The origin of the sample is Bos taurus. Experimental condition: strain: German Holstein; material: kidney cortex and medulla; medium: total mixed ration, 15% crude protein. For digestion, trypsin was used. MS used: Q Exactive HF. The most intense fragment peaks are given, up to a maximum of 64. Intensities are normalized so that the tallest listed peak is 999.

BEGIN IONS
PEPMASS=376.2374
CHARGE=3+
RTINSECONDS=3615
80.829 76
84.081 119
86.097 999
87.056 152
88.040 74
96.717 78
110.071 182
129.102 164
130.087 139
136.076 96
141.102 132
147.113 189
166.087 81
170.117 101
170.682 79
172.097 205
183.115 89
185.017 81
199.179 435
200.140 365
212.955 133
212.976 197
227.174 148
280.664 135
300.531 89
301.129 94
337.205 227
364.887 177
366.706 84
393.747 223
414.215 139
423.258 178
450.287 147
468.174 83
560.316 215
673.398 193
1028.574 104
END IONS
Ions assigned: {"y1 +K": 147.113, "y3 +YL": 423.258, "y4 +H": 560.316, "y4++": 280.664, "y5 +L": 673.398, "y5++": 337.205, "y6++ +L": 393.747, "y7++ +L": 450.287, "y1-H2O": 129.102, "y1-NH3": 130.087, "a1": 87.056, "a2": 200.140, "internal LL-CO": 199.179, "internal LL": 227.174, "internal HY": 301.129, "internal LHY": 414.215, "imm. K-NH3": 84.081, "imm. L/I": 86.097, "imm. H": 110.071, "imm. Y": 136.076}
Possible sequences: {"NLLLLHYLK": "99%"}
Mods: none; Calculated mass: 1125.6910 Da; Mass error: -0.6 ppm; Matched intensity: 71%; Protein match: Receptor for retinol uptake STRA6 (STRA6, Q0V8E7); Location: 463-471; Protein's organism: Bos taurus; Measured neutral mass: 1125.690 Da